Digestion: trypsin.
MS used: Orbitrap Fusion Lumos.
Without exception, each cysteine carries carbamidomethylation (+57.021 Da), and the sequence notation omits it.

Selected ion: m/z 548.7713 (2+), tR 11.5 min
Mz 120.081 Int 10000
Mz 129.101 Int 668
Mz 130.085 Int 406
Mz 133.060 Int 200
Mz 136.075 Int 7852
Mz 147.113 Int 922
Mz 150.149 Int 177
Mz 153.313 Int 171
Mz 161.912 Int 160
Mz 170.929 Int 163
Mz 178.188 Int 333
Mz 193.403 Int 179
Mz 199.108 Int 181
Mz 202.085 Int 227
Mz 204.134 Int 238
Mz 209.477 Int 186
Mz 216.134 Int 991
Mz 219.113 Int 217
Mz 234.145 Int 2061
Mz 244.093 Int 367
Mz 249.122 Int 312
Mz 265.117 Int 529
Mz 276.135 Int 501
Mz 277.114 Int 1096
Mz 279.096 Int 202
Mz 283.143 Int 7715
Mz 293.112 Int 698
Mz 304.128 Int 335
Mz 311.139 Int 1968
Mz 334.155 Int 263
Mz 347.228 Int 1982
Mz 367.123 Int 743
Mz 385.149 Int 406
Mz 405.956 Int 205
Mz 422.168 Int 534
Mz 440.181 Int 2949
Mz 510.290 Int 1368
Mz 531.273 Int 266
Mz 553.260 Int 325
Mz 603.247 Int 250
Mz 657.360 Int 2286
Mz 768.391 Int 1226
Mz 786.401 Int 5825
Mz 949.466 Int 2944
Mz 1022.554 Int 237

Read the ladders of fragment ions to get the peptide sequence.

Precursor m/z 548.7713 at 2+ works out to 1095.528 Da neutral mass.

From the C-terminus, the y series, with water plus one proton (19.018) as its origin:
y1 147.113: +128.095 = K
y2 234.145: +87.032 = S
y3 347.228: +113.083 = L/I
y4 510.290: +163.062 = Y
y5 657.360: +147.070 = F
y6 786.401: +129.041 = E
y7 949.466: +163.065 = Y
The gap from the last y ion to the whole peptide (MH+) is 147.07, which corresponds to F

Here is the b series, read from the N-terminus and starting from a proton (1.007):
b2 311.139: +310.132 = perhaps F + Y (order unknown)
b3 440.181: +129.042 = E

Sequence matched: FYEFYLSK (theoretical mass 1095.528 Da). Telling L from I takes more than these masses.

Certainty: very strong, 99%
Peak annotations: imm F at 120.081, imm Y at 136.075, a2 at 283.143, y6 at 786.401, b3 at 440.181, y7 at 949.466, y5 at 657.360, y2 at 234.145, y3 at 347.228, b2 at 311.139, y4 at 510.290, y6-H2O at 768.391, y2-H2O at 216.134, y1 at 147.113, internal YE at 293.112, y1-H2O at 129.101, b3-H2O at 422.168, internal YE-CO at 265.117, y1-NH3 at 130.085, internal YEFY at 603.247